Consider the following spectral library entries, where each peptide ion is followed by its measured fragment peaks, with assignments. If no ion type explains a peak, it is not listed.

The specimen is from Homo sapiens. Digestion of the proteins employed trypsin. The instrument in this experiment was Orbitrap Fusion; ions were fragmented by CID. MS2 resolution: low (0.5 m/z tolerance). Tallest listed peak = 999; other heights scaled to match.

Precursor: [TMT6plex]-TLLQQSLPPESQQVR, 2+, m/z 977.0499
444.31,68 [b2+] 557.40,95 [b3+] 617.25,98 [y5+] 685.41,117 [b4+] 813.41,115 [b5+] 843.29,57 [y7+] 882.45,127 [b6-H2O+] 900.39,226 [b6+]
940.45,999 [y8+] 968.17,133 [prec-H2O++] 985.46,51 [a7+] 995.53,272 [b7-H2O+] 1013.35,352 [b7+] 1053.36,83 [y9+] 1140.31,147 [y10+] 1251.40,32 [y11-NH3+]
1268.44,118 [y11+] 1336.70,44 [b10+] 1379.58,35 [y12-NH3+] 1396.77,113 [y12+] 1509.80,82 [y13+] 1622.92,37 [y14+] 1779.04,31 [b14+]
Certainty: 0.99

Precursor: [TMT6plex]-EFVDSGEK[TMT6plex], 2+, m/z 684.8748
331.32,77 [a1+] 359.28,179 [b1+] 376.40,180 [y1+] 478.35,56 [a2+] 506.38,213 [b2+] 562.44,91 [y3+] 605.46,189 [b3+] 649.63,999 [y4+]
675.94,214 [prec-H2O++] 720.48,851 [b4+] 764.45,280 [y5+] 807.42,74 [b5+]
Certainty: 0.99